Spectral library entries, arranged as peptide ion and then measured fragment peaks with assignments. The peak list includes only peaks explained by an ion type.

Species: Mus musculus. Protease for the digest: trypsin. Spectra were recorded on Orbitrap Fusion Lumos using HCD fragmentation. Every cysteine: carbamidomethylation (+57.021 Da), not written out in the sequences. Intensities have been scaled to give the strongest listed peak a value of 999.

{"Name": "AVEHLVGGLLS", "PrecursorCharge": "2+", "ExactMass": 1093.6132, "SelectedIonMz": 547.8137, "mass": [110.0714, 143.1180, 201.1235, 219.1341, 228.1346, 229.1184, 437.2144, 522.3033, 550.2983, 649.3668, 706.3894, 763.4097, 848.4991, 876.4937], "ab": [131, 71, 514, 228, 66, 96, 123, 93, 268, 305, 105, 745, 318, 999], "ion": ["H immonium", "a2", "y2-H2O", "y2", "internal GGL", "internal VE", "b4", "a5", "b5", "b6", "b7", "b8", "a9", "b9"]}
Match probability: 99%

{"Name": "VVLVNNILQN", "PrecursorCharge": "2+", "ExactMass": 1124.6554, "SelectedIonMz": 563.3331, "mass": [133.0609, 171.1494, 199.1443, 243.1090, 244.0930, 261.1194, 312.2284, 554.3301, 622.3544, 639.3817, 752.4668], "ab": [999, 611, 680, 739, 738, 477, 425, 379, 256, 460, 395], "ion": ["y1", "a2", "b2", "y2-H2O", "y2-NH3", "y2", "b3", "precursor-H2O++", "b6-NH3", "b6", "b7"]}
Match probability: 99%

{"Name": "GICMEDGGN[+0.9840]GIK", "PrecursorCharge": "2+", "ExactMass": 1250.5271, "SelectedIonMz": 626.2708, "mass": [129.1023, 133.0431, 143.1179, 147.1129, 171.1128, 317.2181, 331.1432, 541.2181, 546.2885, 661.3145, 772.3448, 790.3574, 921.3973, 1081.4276], "ab": [442, 827, 887, 448, 234, 434, 505, 262, 541, 729, 378, 999, 781, 603], "ion": ["y1-H2O", "C(cam) immonium", "a2", "y1", "b2", "y3", "b3", "y10++", "y6", "y7", "y8-H2O", "y8", "y9", "y10"]}
Match probability: 95%

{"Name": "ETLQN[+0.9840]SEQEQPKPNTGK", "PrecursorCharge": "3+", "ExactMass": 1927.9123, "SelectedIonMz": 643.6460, "mass": [129.1023, 147.1129, 203.1028, 204.1345, 213.0872, 226.1551, 231.0977, 242.1502, 244.0927, 258.1096, 326.1710, 343.1971, 516.2774, 555.2866, 563.7961, 628.3177, 671.8328, 720.3443, 720.8386, 729.3465, 741.4249, 784.3710, 784.8643, 793.3760, 849.9185, 852.4597, 998.5280], "ab": [176, 89, 140, 83, 284, 127, 189, 161, 97, 85, 204, 125, 484, 102, 144, 118, 458, 124, 160, 999, 636, 172, 747, 355, 260, 140, 123], "ion": ["y1-H2O", "y1", "a2", "y2", "b2-H2O", "internal PK", "b2", "internal LQ", "internal QN[+0.9840]", "internal EQ", "b3-H2O", "internal TLQ", "y5", "y10-NH3++", "y10++", "y11++", "y12++", "y13-H2O++", "y13-NH3++", "y13++", "y7", "y14-H2O++", "y14-NH3++", "y14++", "y15++", "y8-NH3", "y9"]}
Match probability: 98%

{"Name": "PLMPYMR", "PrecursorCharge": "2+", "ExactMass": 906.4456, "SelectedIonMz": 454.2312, "mass": [136.0759, 175.1192, 183.1494, 211.1445, 261.1237, 283.6419, 289.1333, 392.1649, 469.2234, 549.2494, 566.2764, 680.2924, 697.3170, 810.4011], "ab": [209, 210, 779, 676, 57, 52, 51, 53, 46, 130, 999, 54, 824, 460], "ion": ["Y immonium", "y1", "a2", "b2", "internal PY", "y4++", "y2-NH3", "internal MPY", "y3", "y4-NH3", "y4", "y5-NH3", "y5", "y6"]}
Match probability: 99%

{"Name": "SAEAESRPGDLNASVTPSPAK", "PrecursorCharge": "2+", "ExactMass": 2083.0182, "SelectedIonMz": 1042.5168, "mass": [129.1023, 147.1129, 169.0973, 218.1499, 288.1196, 297.1924, 315.2028, 353.1819, 402.2350, 481.2767, 499.2875, 600.3351, 649.8004, 684.3124, 699.4048, 731.3317, 786.4358, 793.3750, 798.9206, 898.9594, 1000.4324, 1033.5121, 1084.5999, 1113.5164, 1227.5564, 1298.6010, 1353.7013, 1385.6315, 1456.7046, 1484.6987, 1557.7493, 1567.7369, 1585.7445, 1741.8339, 1751.8214, 1769.8306], "ab": [72, 159, 57, 63, 53, 87, 999, 121, 117, 144, 974, 397, 79, 78, 59, 269, 82, 70, 218, 163, 646, 407, 344, 58, 80, 123, 232, 142, 211, 380, 215, 185, 936, 105, 75, 406], "ion": ["y1-H2O", "y1", "internal PA", "y2", "b3", "y3-H2O", "y3", "internal PSPA", "y4", "y5-H2O", "y5", "y6", "b13++", "b14-H2O++", "y7", "b7", "y8", "b16++", "y16++", "y18++", "b10", "precursor-H2O++", "y11", "b11", "b12", "b13", "y14", "b14", "a15", "b15", "a16", "b16-H2O", "b16", "a18", "b18-H2O", "b18"]}
Match probability: 99%